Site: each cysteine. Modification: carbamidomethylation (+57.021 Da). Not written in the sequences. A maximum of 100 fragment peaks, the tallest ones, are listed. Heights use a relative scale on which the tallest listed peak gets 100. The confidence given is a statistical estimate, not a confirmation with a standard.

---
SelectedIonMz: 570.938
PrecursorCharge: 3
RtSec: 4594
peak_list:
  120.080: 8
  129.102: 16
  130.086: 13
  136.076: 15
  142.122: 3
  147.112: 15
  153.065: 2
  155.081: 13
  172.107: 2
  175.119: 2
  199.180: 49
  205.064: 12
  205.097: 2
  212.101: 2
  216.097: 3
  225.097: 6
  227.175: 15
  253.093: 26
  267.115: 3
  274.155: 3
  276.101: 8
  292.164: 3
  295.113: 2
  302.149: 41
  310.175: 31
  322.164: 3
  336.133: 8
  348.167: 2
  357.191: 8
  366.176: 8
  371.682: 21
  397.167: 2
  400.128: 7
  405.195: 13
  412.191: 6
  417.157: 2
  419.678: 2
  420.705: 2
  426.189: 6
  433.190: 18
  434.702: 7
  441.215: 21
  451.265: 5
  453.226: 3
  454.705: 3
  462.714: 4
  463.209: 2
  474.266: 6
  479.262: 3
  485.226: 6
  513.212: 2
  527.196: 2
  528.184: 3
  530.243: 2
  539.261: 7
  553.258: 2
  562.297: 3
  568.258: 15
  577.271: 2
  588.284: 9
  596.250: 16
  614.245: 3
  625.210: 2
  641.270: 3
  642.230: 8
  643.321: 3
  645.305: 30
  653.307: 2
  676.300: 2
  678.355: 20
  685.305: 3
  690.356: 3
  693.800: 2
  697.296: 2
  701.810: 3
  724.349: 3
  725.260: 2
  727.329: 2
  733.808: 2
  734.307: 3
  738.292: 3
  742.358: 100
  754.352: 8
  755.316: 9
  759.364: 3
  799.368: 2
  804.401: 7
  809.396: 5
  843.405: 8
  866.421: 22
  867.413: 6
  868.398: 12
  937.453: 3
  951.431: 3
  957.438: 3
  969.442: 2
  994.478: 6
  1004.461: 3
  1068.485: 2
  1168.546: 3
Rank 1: LLDHM[Oxidation]QNTPGFMYK, high, 99%
Mods: oxidation on M5
Matched intensity: 72%
Bond coverage: 11 of 13
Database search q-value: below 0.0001
Taxon: Mus musculus
Neutral mass: 1709.792 Da
Fragment annotation: 120.080 = immonium F | 129.102 = y1-H2O | 130.086 = y1-NH3 | 136.076 = immonium Y | 147.112 = y1 | 155.081 = int. PG | 199.180 = a2 | 205.097 = int. GF | 216.097 = int. NT | 225.097 = int. DH-CO | 227.175 = b2 | 253.093 = int. DH | 267.115 = int. MY-CO | 276.101 = int. M[Oxidation]Q | 292.164 = y2-H2O | 295.113 = int. MY | 302.149 = int. PGF | 310.175 = y2 | 366.176 = int. LDH | 371.682 = y6^2 | 400.128 = int. DHM[Oxidation] | 426.189 = b7-NH3^2 | 433.190 = int. PGFM | 434.702 = b7^2 | 441.215 = y3 | 451.265 = a4 | 479.262 = b4 | 485.226 = b8^2 | 513.212 = int. LDHM[Oxidation] | 528.184 = int. DHM[Oxidation]Q | 553.258 = b10-H2O^2 | 562.297 = b5-CH4SO | 588.284 = y4 | 596.250 = int. PGFMY | 645.305 = y5 | 653.307 = y11-CH4SO^2 | 676.300 = y11-H2O^2 | 685.305 = y11^2 | 690.356 = b6-CH4SO | 733.808 = y12-H2O^2 | 734.307 = y12-NH3^2 | 742.358 = y6 | 754.352 = b6 | 804.401 = b7-CH4SO | 843.405 = y7 | 868.398 = b7 | 951.431 = b8-H2O | 969.442 = b8 | 1068.485 = y9-NH3 | 1168.546 = y10-CH4SO

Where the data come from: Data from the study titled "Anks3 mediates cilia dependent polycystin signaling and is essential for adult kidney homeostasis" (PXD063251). Species: Mus musculus. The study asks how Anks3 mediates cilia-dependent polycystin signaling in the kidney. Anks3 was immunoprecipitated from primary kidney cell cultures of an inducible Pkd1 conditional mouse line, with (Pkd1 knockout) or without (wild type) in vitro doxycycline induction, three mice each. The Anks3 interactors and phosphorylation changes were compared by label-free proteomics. Sample details: strain: Pkd1 flox/flox; Pax8rtTA; TetOCre; material: primary kidney cell culture; extract: anti-Anks3 immunoprecipitate, 75 kDa gel band. Proteins were digested with trypsin. Instrument of acquisition: Q Exactive Plus.